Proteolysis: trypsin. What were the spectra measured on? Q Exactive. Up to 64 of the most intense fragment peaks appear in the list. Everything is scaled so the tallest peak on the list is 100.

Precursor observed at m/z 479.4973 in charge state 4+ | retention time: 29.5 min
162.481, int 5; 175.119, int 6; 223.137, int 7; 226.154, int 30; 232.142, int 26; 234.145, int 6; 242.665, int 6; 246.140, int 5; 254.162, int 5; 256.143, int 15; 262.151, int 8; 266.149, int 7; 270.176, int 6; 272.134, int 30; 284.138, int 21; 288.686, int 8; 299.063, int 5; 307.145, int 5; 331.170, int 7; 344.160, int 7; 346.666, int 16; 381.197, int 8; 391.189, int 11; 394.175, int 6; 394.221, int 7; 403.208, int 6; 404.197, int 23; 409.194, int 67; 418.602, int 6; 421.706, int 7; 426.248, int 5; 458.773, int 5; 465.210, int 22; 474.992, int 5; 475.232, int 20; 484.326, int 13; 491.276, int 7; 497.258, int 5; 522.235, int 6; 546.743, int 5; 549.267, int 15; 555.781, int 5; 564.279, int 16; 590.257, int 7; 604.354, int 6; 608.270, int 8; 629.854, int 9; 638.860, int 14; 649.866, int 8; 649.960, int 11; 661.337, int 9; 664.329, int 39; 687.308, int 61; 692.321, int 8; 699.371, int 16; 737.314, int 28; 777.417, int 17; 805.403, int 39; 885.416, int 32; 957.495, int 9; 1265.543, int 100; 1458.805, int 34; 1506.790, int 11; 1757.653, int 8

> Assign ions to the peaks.
mz,ion
307.15,y2 +C[Carbamidomethyl]K
404.20,y3 +P
475.23,y4 +A
590.26,y5 +D
687.31,y6 +P
344.16,y6(2+)
885.42,y8 +PT
555.78,y10(2+) +PK
1506.79,y13 +PWI
272.13,b2 +RD
409.19,b3 +H
692.32,b5 +PW
346.67,b5(2+)
805.40,b6 +I
403.21,b6(2+)
391.19,b3-18
381.20,a3
664.33,a5
777.42,a6
474.99,precursor-18(4+)

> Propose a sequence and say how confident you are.
RDHPWIPKPTPDAPC[Carbamidomethyl]K
P(correct): 0.99

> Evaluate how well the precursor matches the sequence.
The calculated m/z equals 479.4965; accordingly, the error equals +1.6 ppm.

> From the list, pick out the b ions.
b2, b3, b5 and b6.

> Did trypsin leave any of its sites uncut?
Count: 1. Location: after R1.